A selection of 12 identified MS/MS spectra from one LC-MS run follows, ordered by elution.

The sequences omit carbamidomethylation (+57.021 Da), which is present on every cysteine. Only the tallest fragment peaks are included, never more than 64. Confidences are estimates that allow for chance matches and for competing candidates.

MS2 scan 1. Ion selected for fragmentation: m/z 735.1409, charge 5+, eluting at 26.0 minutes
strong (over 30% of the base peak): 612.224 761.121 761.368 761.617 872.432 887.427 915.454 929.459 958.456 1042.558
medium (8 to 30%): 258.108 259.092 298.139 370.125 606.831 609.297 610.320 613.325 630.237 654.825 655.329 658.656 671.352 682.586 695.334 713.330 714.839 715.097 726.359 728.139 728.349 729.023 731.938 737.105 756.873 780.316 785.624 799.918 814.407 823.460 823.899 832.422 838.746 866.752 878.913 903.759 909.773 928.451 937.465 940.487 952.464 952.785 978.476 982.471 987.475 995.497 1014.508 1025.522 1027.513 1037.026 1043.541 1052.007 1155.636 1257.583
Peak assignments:
832.422  y7
929.459  y8 +P
1042.558  y9 +L
1155.636  y10 +I
606.831  y11²⁺ +G
671.352  y12²⁺ +E
799.918  y14²⁺ +EK
838.746  y22³⁺
872.432  y23³⁺ +T
915.454  y24³⁺ +E
958.456  y25³⁺ +E
1014.508  y27³⁺ +PA
258.108  b2 +QE
630.237  b5 +EEN
814.407  y7-H2O
1025.522  y9-NH3
1027.513  y18-NH3²⁺
370.125  b3-NH3
612.224  b5-H2O
780.316  b7-H2O
259.092  int EE
298.139  int PAE
Proposed sequence: QEEENPAEETGEEKQDTQEKEGILPERAEEAK as its M+1 isotope [85%]; alternatively something else [15%]

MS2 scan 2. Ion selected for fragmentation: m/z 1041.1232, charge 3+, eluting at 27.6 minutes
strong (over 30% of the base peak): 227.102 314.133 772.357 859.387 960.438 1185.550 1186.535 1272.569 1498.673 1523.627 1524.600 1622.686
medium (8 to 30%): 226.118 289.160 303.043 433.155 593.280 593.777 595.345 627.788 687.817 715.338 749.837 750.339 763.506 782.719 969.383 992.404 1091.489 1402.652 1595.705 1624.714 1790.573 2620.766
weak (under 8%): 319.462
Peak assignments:
289.160  y2 +NR
715.338  y6
772.357  y7 +G
859.387  y8 +S
960.438  y9 +T
1185.550  y11 +PQ
593.280  y11²⁺
1272.569  y12 +S
1498.673  y14 +PE
749.837  y14²⁺
433.155  b4
969.383  b9
1523.627  b14
1622.686  b15 +V
627.788  y12-H2O²⁺
226.118  int PQ
227.102  int PE
314.133  int PES
593.777  y11²⁺ M+1
750.339  y14²⁺ M+1
Proposed sequence: SSEEVDGQHPAQEEVPESPQTSGPEAENR as its M+1 isotope [90%]

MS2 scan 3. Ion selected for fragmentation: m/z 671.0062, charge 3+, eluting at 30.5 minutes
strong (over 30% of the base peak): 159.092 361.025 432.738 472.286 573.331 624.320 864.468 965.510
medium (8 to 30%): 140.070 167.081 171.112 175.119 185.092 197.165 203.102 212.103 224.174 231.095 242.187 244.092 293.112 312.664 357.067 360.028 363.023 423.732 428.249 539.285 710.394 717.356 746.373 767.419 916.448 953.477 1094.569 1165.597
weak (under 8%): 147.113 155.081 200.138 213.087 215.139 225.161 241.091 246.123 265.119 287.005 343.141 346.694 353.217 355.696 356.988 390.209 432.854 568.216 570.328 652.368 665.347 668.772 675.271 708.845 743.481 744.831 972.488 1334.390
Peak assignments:
175.119  y1 +R
472.286  y4 +PSL
573.331  y5 +T
710.394  y6 +H
355.696  y6²⁺
767.419  y7 +G
864.468  y8 +P
432.738  y8²⁺
965.510  y9 +T
1094.569  y10 +E
1165.597  y11 +A
242.187  b2 +KL
717.356  b6
916.448  b8 +QA
346.694  y6-H2O²⁺
423.732  y8-H2O²⁺
224.174  b2-H2O
225.161  b2-NH3
155.081  int PG
167.081  int PS-H2O
185.092  int PS
203.102  int ET-CO
213.087  int ET-H2O
231.095  int ET
244.092  int DQ
159.092  Imm-W
Proposed sequence: KLSSWDQAETPGHTPSLR as its M+1 isotope [90%]

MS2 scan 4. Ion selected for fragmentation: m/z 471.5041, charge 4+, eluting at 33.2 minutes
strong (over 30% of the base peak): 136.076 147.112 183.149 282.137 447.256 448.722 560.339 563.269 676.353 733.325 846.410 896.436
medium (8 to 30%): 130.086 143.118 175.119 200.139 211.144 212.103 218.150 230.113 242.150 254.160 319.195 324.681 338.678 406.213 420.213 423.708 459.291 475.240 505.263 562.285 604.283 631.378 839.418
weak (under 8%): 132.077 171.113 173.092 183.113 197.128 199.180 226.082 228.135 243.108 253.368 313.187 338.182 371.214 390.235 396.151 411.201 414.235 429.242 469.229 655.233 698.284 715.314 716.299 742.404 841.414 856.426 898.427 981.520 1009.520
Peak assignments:
147.112  y1 +K
218.150  y2 +A
319.195  y3 +T
390.235  y4 +A
447.256  y5 +G
560.339  y6 +L
631.378  y7 +A
254.160  b2 +RP
563.269  b5 +HGD
282.137  b5²⁺
676.353  b6 +I
338.678  b6²⁺
839.418  b7 +Y
420.213  b7²⁺
896.436  b8 +G
448.722  b8²⁺
1009.520  b9 +I
505.263  b9²⁺
562.285  b10²⁺ +N
130.086  y1-NH3
200.139  y2-H2O
429.242  y5-H2O
742.404  y8-NH3
371.214  y8-H2O²⁺
411.201  b7-H2O²⁺
981.520  a9
143.118  int GI-CO
171.113  int GI
173.092  int AT
212.103  int GAT-H2O
228.135  int IN
230.113  int GAT
242.150  int ALG
243.108  int NQ
313.187  int QAL
136.076  Imm-Y
Proposed sequence: RPHGDIYGINQALGATAK as its M+1 isotope [90%]

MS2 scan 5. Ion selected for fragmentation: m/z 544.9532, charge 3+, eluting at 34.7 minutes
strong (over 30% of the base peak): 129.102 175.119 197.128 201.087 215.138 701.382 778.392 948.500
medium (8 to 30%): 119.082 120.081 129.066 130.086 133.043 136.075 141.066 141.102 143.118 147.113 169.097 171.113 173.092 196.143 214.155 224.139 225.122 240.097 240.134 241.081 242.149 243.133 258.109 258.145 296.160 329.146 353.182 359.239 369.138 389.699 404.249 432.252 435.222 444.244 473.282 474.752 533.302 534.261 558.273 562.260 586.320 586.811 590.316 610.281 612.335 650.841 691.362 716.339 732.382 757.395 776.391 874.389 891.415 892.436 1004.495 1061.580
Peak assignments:
147.113  y1 +K
404.249  y3 +KE
590.316  y5 +GE
691.362  y6 +T
778.392  y7 +S
389.699  y7²⁺
948.500  y9 +GL
474.752  y9²⁺
1061.580  y10 +L
243.133  b2 +EL
129.102  y1-H2O
130.086  y1-NH3
258.145  y2-H2O
586.320  y11-H2O²⁺
586.811  y11-NH3²⁺
650.841  y12-H2O²⁺
225.122  b2-H2O
296.160  b3-H2O
215.138  a2
329.146  int AEQ
Proposed sequence: ELAEQLGLSTGEKEK as its M+1 isotope [90%]

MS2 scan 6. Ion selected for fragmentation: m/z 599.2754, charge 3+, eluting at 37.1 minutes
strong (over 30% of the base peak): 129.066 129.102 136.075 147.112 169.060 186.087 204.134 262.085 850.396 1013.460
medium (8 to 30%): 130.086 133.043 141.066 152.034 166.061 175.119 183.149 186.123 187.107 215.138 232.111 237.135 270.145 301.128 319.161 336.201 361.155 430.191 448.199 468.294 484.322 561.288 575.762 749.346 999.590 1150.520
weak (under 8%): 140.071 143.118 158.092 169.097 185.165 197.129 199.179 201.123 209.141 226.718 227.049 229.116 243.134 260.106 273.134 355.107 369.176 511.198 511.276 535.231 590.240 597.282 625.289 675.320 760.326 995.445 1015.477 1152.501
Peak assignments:
147.112  y1 +K
204.134  y2 +G
319.161  y3 +D
448.199  y4 +E
561.288  y5 +L
749.346  y7 +GM
850.396  y8 +T
1013.460  y9 +Y
1150.520  y10 +H
575.762  y10²⁺
186.087  b2 +GQ
129.102  y1-H2O
130.086  y1-NH3
186.123  y2-H2O
187.107  y2-NH3
430.191  y4-H2O
995.445  y9-H2O
169.060  b2-NH3
158.092  a2
209.141  int VH-CO
215.138  int LE-CO
232.111  int CV-CO
237.135  int VH
243.134  int LE
260.106  int CV
262.085  int TC
273.134  int HY-CO
301.128  int HY
336.201  int VVH
361.155  int TCV
133.043  Imm-C(cam)
136.075  Imm-Y
Proposed sequence: GQTCVVHYTGMLEDGK as its M+1 isotope [90%]

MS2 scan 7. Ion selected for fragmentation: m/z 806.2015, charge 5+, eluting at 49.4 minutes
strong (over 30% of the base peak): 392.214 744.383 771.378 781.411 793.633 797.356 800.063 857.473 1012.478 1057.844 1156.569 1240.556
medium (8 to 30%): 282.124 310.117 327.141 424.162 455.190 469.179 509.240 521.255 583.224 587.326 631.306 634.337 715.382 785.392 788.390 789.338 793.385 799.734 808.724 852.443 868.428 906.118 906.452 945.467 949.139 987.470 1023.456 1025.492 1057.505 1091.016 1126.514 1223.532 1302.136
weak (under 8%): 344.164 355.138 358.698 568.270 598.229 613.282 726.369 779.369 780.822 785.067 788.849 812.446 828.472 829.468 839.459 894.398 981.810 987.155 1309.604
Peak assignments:
587.326  y5
715.382  y6 +Q
828.472  y7 +L
568.270  y14³⁺
987.470  y16²⁺ +DR
1156.569  y19²⁺ +PLK
771.378  y19³⁺
1302.136  y21²⁺ +YQ
868.428  y21³⁺
906.118  y22³⁺ +L
987.155  y24³⁺ +DQ
1057.505  y26³⁺ +PN
631.306  b6
744.383  b7 +L
857.473  b8 +L
613.282  b6-H2O
726.369  b7-H2O
839.459  b8-H2O
785.392  b14-H2O²⁺
455.190  int PNDQ
906.452  y22³⁺ M+1
1057.844  y26³⁺ M+1
Proposed sequence: ASDKQTLLPNDQLYQPLKDREDDQYSHLQGNQLR [90%]

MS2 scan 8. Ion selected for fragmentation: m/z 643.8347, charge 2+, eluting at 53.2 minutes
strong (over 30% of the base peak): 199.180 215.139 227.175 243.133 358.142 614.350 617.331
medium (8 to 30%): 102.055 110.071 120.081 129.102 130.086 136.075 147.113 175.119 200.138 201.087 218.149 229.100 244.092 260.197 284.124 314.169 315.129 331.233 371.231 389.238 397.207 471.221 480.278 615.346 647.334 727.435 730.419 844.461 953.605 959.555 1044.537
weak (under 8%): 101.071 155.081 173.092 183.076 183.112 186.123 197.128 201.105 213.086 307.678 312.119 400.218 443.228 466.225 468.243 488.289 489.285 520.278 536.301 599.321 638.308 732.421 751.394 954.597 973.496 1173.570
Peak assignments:
147.113  y1 +K
260.197  y2 +L
389.238  y3 +E
520.278  y4 +M
617.331  y5 +P
730.419  y6 +I
844.461  y7 +N
973.496  y8 +E
1044.537  y9 +A
1173.570  y10 +E
243.133  b2 +LE
314.169  b3 +A
129.102  y1-H2O
130.086  y1-NH3
371.231  y3-H2O
599.321  y5-H2O
215.139  a2
315.129  int AEN
358.142  int PME
102.055  Imm-E
Proposed sequence: LEAENIPMELK [99%]

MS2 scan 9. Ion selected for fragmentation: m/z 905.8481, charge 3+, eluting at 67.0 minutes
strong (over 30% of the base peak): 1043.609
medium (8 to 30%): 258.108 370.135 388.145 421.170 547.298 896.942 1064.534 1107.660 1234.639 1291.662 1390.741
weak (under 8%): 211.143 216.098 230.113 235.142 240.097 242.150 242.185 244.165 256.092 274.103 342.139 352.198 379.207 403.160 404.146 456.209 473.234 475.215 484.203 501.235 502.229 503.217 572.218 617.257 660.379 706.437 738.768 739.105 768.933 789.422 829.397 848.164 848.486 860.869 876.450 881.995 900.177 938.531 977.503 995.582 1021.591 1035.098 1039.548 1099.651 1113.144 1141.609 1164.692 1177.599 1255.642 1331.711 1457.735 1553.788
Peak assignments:
1039.548  y10
881.995  y16²⁺
938.531  y17²⁺ +L
1043.609  y19²⁺ +PI
1107.660  y20²⁺ +K
848.164  y23³⁺ +TNI
274.103  b3 +GDT
388.145  b4 +N
501.235  b5 +I
352.198  y3-NH3
1035.098  y19-NH3²⁺
256.092  b3-H2O
370.135  b4-H2O
484.203  b5-NH3
473.234  a5
211.143  int PI
216.098  int TN
242.150  int LQ
242.185  int IK
Proposed sequence: GDTNIKPILQVINIRPITTGNSPPR as its M+1 isotope [90%]

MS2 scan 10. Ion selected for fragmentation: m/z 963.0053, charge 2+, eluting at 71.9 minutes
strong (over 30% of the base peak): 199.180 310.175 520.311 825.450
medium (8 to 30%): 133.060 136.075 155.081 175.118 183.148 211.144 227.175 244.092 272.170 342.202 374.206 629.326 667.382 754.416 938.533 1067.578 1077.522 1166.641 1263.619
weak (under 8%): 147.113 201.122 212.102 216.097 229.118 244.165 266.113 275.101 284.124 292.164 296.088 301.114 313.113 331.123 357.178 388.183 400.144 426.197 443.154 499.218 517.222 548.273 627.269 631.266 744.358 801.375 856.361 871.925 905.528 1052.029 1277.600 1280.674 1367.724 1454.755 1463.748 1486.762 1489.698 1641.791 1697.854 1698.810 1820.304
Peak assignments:
147.113  y1 +K
310.175  y2 +Y
520.311  y4 +PI
667.382  y5 +F
754.416  y6 +S
825.450  y7 +A
938.533  y8 +I
1067.578  y9 +E
1166.641  y10 +V
1280.674  y11 +N
1367.724  y12 +S
1454.755  y13 +S
1697.854  y15 +DQ
227.175  b2 +II
342.202  b3 +D
292.164  y2-H2O
199.180  a2
183.148  int PI-CO
201.122  int ID-CO
211.144  int PI
216.097  int QS
229.118  int ID
244.092  int DQ
313.113  int DQS-H2O
331.123  int DQS
357.178  int IDQ
374.206  int PIY
388.183  int SSNV
136.075  Imm-Y
Proposed sequence: IIDQSSNVEIASFPIYK as its M+1 isotope [90%]

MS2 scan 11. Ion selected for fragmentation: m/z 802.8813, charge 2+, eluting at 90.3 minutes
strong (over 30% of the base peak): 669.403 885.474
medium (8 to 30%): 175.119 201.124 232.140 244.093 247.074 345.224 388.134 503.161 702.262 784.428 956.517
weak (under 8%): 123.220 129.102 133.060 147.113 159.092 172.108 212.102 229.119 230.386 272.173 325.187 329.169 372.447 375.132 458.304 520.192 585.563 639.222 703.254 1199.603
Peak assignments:
175.119  y1 +R
232.140  y2 +G
345.224  y3 +L
458.304  y4 +I
669.403  y6 +PN
784.428  y7 +D
885.474  y8 +T
956.517  y9 +A
1199.603  y11 +DQ
520.192  b4
702.262  b6-NH3
212.102  int PN
244.093  int DQ
247.074  int MD
325.187  int PNI
375.132  int MDQ
Proposed sequence: CLMDQATDPNILGR as its M+1 isotope [90%]

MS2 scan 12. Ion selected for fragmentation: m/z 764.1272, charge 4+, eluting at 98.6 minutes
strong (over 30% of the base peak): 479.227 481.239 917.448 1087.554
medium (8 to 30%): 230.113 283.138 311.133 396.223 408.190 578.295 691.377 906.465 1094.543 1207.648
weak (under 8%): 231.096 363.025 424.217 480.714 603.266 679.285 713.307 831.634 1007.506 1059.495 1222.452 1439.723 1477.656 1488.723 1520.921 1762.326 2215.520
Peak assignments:
408.190  y3 +CTK
479.227  y4 +A
578.295  y5 +V
691.377  y6 +L
906.465  y8 +SQ
1007.506  y9 +T
1094.543  y10 +S
1207.648  y11 +L
231.096  b2 +TE
603.266  b6
1059.495  b10
713.307  b7-H2O
Proposed sequence: TEDSGLQTQVIAAATQCALSTSQLVACTK as its M+1 isotope [90%]

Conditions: Derived from Homo sapiens. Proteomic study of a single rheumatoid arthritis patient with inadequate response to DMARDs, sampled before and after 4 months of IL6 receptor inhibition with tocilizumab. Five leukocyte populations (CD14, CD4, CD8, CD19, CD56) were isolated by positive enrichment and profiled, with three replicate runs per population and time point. Conditions of this sample: clinical group: rheumatoid arthritis; material: CD19+ B cells; treatment: tocilizumab; time: 4 months; method: LC-MS/MS Q Exactive. The peptides result from digestion with trypsin. Acquired with HCD fragmentation.